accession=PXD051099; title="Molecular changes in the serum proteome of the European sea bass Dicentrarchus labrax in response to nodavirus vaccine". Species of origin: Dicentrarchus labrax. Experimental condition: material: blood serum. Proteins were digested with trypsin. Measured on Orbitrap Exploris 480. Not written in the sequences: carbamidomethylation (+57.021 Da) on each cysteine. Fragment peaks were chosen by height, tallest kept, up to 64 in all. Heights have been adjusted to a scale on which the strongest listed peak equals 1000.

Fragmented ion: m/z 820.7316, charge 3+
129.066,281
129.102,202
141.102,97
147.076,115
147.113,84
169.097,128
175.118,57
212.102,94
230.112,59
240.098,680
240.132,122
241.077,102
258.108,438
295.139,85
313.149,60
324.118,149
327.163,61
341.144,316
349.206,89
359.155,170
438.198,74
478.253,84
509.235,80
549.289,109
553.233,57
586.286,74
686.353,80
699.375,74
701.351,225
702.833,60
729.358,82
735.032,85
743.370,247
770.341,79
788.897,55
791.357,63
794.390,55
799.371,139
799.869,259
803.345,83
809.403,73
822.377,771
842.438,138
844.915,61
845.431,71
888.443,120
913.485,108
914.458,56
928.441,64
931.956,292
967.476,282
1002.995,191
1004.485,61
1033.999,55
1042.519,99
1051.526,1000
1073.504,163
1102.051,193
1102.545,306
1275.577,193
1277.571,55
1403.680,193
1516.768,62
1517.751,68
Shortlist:
  EQTPAASSTAIKW[Oxidation]CAVGHAETTK 90%
Modifications: oxidation on W13
Elemental formula: C104H166N30O37S
Monoisotopic mass: 2459.1751 Da
Error: -0.9 ppm
Share of listed intensity explained: 66%
Cleavages seen: 20 of 22
Neutral mass: 2459.173 Da
Residues the ladder does not order: E1-Q2
Explained peaks: 147.113 y1, 349.206 y3, 478.253 y4, 549.289 y5, 686.353 y6, 743.370 y7, 842.438 y8, 913.485 y9, 1073.504 y10, 1275.577 y11, 1403.680 y12, 1516.768 y13, 794.390 y14++, 844.915 y15++, 888.443 y16++, 931.956 y17++, 967.476 y18++, 1002.995 y19++, 1051.526 y20++, 701.351 y20+++, 1102.051 y21++, 735.032 y21+++, 258.108 b2, 359.155 b3, 129.102 y1-H2O, 1042.519 y20-H2O++, 240.098 b2-H2O, 341.144 b3-H2O, 438.198 b4-H2O, 509.235 b5-H2O, 230.112 a2, 141.102 int. PA-CO, 169.097 int. PA, 1102.545 y21++ 13C